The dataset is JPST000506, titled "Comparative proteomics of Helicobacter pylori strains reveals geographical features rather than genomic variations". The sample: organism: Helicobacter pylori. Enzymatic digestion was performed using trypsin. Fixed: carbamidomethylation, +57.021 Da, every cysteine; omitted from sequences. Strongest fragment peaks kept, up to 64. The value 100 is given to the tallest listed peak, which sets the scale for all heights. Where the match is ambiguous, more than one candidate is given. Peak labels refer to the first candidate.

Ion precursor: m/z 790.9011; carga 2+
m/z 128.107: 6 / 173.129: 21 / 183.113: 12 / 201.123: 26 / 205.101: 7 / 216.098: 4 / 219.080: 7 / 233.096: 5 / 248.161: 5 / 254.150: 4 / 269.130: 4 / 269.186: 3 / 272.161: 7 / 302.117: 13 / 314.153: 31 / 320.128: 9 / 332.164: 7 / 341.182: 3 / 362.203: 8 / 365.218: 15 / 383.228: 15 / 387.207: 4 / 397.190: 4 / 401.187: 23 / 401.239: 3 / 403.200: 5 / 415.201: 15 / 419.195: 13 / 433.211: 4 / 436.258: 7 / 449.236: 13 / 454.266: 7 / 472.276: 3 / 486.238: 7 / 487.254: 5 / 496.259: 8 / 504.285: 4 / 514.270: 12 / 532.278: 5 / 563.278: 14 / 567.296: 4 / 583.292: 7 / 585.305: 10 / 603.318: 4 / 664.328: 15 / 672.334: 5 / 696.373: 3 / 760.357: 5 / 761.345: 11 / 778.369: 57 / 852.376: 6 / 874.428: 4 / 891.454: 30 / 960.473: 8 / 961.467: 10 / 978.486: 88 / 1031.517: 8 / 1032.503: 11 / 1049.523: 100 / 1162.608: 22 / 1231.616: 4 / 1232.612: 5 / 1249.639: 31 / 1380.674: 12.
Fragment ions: 248.16 (y2), 362.20 (y3), 449.24 (y4), 563.28 (y5), 664.33 (y6), 778.37 (y7), 891.45 (y8), 978.49 (y9), 1049.52 (y10), 1162.61 (y11), 1249.64 (y12), 1380.67 (y13), 201.12 (b2), 332.16 (b3), 419.20 (b4), 532.28 (b5), 603.32 (b6), 760.36 (y7-H2O), 761.35 (y7-NH3), 874.43 (y8-NH3), 960.47 (y9-H2O), 961.47 (y9-NH3), 1031.52 (y10-H2O), 1032.50 (y10-NH3), 1232.61 (y12-NH3), 183.11 (b2-H2O), 314.15 (b3-H2O), 401.19 (b4-H2O), 514.27 (b5-H2O), 585.31 (b6-H2O), 672.33 (b7-H2O), 173.13 (a2), 504.29 (a5), 205.10 (internal TM-CO), 216.10 (internal NT), 219.08 (internal MS), 233.10 (internal TM), 254.15 (internal SLA-H2O), 272.16 (internal SLA), 302.12 (internal TMS-H2O), 320.13 (internal TMS), 403.20 (internal MSLA), 433.21 (internal TMSL)
Peptide candidates: {"VTMSLASINTNSNTK": "firm, 99%"}
Mass error: +0.0 ppm
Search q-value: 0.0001
Protein: Protein TonB (tonB, O25899)
Residues: 51-65
Observed mass: 1579.788 Da
Order not shown by the fragments: V1-T2, T14-K15